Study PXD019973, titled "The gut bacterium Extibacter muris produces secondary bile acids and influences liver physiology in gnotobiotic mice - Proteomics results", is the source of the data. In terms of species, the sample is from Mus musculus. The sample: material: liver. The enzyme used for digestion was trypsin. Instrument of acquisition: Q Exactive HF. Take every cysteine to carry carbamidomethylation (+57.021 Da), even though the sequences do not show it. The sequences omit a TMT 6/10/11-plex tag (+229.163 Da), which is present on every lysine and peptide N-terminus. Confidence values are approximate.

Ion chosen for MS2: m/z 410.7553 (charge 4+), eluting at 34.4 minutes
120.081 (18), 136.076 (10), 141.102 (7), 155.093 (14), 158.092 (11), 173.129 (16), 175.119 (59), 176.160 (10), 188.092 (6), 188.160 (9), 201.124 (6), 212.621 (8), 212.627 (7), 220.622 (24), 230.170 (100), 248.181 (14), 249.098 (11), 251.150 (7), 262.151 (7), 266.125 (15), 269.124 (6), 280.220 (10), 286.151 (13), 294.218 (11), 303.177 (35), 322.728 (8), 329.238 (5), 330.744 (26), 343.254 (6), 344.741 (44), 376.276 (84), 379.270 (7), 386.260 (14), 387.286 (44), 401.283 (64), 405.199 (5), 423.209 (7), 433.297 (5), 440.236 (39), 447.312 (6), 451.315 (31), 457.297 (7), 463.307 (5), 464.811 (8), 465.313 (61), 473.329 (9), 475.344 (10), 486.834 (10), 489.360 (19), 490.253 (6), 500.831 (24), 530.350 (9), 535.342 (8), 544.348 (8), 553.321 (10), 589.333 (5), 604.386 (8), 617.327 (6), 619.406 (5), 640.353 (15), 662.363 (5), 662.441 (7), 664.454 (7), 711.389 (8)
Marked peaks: 175.119 y1; 303.177 y2; 440.236 y3; 220.622 y3(2+); 553.321 y4; 640.353 y5; 711.389 y6; 294.218 b1(2+); 344.741 b2(2+); 401.283 b3(2+); 465.313 b4(2+); 500.831 b5(2+); 544.348 b6(2+); 158.092 y1-NH3; 286.151 y2-NH3; 423.209 y3-NH3; 535.342 b6-H2O(2+); 173.129 int SL-CO; 201.124 int SL; 251.150 int LH; 266.125 int HQ; 230.170 cleaved tag
Rank 1: KTLQASLHQR
Reliability: 0.99
Molecular formula: C66[13C]8H128N20[15N]2O19; Monoisotopic mass: 1638.9935 Da; Precursor error: -0.9 ppm; Backbone bonds with an ion: 9 of 9; From protein: Early endosome antigen 1 (Eea1, Q8BL66); Location: 333-342; Organism: Mus musculus; Measured neutral mass: 1638.992 Da; Order not fixed by the main ion series: none